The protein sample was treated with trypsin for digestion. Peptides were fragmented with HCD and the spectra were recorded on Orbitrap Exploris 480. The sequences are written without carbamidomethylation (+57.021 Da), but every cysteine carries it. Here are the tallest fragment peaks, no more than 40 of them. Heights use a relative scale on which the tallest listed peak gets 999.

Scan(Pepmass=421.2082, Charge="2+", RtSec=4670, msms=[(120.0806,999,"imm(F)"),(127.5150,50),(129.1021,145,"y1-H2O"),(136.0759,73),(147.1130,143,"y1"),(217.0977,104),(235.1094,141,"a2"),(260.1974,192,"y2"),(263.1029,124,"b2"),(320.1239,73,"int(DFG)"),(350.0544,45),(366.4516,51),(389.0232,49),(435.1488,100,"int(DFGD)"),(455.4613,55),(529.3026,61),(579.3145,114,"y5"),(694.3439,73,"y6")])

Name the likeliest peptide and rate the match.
{"FDFGDLK": "98%"}

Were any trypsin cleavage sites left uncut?
None.

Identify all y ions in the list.
y1, y2, y5 and y6.

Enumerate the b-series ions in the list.
b2.